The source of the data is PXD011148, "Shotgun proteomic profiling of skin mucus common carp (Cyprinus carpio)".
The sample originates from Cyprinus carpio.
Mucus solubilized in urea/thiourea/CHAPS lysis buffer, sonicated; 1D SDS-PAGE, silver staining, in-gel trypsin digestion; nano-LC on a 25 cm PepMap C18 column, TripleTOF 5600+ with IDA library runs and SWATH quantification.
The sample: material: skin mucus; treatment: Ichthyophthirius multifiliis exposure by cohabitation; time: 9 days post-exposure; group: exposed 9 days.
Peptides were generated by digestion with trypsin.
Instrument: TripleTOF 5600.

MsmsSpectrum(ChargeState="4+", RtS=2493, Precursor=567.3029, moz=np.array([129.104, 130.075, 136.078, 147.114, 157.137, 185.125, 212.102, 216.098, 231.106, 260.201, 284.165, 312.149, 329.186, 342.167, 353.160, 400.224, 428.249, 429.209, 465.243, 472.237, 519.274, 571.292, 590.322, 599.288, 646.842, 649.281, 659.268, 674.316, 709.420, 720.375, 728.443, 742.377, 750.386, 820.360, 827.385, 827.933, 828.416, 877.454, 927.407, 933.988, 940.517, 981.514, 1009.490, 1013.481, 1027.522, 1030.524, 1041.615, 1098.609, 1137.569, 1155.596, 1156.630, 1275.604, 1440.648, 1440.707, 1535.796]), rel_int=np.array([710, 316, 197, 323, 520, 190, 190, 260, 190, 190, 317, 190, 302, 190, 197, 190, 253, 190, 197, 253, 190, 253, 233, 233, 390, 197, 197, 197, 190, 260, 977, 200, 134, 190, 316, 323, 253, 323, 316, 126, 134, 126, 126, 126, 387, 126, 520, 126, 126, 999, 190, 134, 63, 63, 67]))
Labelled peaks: [(1155.60, "y11"), (728.44, "y6"), (129.10, "y1-H2O"), (157.14, "a2"), (646.84, "y12^2"), (147.11, "y1"), (827.93, "y15^2"), (877.45, "y16^2"), (720.38, "y13^2"), (216.10, "internal GAS"), (428.25, "internal NTLV"), (353.16, "internal HGAS"), (185.13, "b2"), (260.20, "y2"), (400.22, "b4"), (940.52, "y8"), (933.99, "y17^2"), (1098.61, "y10"), (1535.80, "y14-H2O")]
Best candidate: AINTLVTNFHGASPDNRPTLK, probability 99%
PTMs: none | Theoretical neutral mass: 2265.1866 Da | Precursor mass error: -1.8 ppm | Explained intensity: 46% | Backbone bonds with an ion: 12 of 20 | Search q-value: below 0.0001 | Measured neutral mass: 2265.182 Da | Order not shown by the fragments: A1-I2, N3-T4, T7-N8, A12-S13, P14-D15, N16-T19